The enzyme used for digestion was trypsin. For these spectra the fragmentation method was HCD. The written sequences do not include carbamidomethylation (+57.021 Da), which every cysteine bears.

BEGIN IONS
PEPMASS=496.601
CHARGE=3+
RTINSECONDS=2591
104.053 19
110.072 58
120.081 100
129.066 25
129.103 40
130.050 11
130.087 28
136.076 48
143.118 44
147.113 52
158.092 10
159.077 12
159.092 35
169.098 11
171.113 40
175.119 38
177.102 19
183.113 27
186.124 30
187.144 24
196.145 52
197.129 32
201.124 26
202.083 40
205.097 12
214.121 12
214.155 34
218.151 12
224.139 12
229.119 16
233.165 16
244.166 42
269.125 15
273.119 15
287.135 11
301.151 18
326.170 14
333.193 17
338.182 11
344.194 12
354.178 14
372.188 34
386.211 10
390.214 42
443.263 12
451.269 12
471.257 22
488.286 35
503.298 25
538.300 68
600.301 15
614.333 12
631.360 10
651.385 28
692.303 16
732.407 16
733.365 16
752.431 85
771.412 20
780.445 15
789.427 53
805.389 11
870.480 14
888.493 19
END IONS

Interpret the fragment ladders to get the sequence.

Precursor m/z 496.601, charge 3+, neutral mass 1486.781 Da.

y ions in order from the C-terminus, measured from water plus a proton (19.018):
y1 147.113: +128.095 = K
y2 333.193: +186.080 = W
y3 390.214: +57.021 = G
y4 503.298: +113.084 = L/I
y5 631.360: +128.062 = Q
y6 732.407: +101.047 = T
y7 789.427: +57.020 = G
y8 888.493: +99.066 = V
From the end of the y ladder to the whole peptide (MH+): 599.30 = a gap (residues unknown)

For the b series, read from the N-terminus and start from a proton (1.007):
b2 171.113: +170.106 = possibly A + V, or G + L/I (order not shown)
b4 372.188: +201.075 = possibly N + S (order not shown)
b5 471.257: +99.069 = V
b6 600.301: +129.044 = E

Reading, N- to C-terminus: (170.106 Da)(201.075 Da)VEVGTQLGWK (unresolved stretches are given as masses). I and L are not distinguished.

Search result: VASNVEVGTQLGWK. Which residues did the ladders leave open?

VA weighs 170.106, for the gap of 170.106.
SN weighs 201.075, for the gap of 201.075.
Its calculated mass is 1486.778 Da, and the precursor gives 1486.781.

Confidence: almost certain, 99%
Peak labels: 129.103 -> y1-H2O; 130.087 -> y1-NH3; 143.118 -> a2; 147.113 -> y1; 159.092 -> immonium W; 171.113 -> b2; 269.125 -> internal GTQ-H2O; 273.119 -> internal ASN; 287.135 -> internal GTQ; 301.151 -> internal SNV; 333.193 -> y2; 344.194 -> a4; 354.178 -> b4-H2O; 372.188 -> b4; 386.211 -> y7-H2O 2+; 390.214 -> y3; 443.263 -> a5; 471.257 -> b5; 503.298 -> y4; 600.301 -> b6; 614.333 -> y5-NH3; 631.360 -> y5; 732.407 -> y6; 771.412 -> y7-H2O; 789.427 -> y7; 870.480 -> y8-H2O; 888.493 -> y8